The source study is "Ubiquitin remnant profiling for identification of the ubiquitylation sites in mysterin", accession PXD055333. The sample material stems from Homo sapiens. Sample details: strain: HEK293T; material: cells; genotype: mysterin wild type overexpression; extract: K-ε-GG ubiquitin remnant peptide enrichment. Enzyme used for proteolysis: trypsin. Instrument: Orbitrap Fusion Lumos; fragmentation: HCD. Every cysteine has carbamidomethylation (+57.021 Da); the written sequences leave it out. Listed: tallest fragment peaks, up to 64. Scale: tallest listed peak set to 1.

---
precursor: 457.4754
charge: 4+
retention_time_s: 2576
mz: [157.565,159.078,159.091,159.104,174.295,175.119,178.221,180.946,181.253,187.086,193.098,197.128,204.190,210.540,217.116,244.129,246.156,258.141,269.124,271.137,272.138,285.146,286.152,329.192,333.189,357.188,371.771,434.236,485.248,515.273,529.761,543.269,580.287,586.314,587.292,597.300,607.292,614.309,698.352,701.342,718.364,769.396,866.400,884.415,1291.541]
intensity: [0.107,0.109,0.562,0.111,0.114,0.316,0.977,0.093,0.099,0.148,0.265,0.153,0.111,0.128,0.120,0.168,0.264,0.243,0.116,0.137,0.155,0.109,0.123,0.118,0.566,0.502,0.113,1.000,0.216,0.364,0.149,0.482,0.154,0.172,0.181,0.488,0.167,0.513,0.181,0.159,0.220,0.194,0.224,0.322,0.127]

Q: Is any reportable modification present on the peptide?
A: Yes, this peptide carries a diglycine remnant of ubiquitin on K7.

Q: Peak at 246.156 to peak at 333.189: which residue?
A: It works out to 87.033, which fits serine (S) (residue mass 87.032).

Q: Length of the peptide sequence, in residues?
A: A total of 15 residues.

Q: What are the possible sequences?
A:
* REAWASK(+114.04)DATYTSAR: 99%

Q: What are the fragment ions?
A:
159.078,internal AS
159.091,imm W
175.119,y1
246.156,y2
269.124,b2-NH3
272.138,b4²⁺
286.152,b2
329.192,a3
333.189,y3
357.188,b3
434.236,y4
515.273,a4
529.761,b8²⁺
543.269,b4
586.314,a5
587.292,internal WASK(+114.04)
597.300,y5
607.292,y10²⁺
614.309,b5
698.352,y6
701.342,b6
769.396,y7
866.400,y8-H2O
884.415,y8

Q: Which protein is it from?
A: DNA replication licensing factor MCM7 (MCM7, P33993), residues 590 to 604.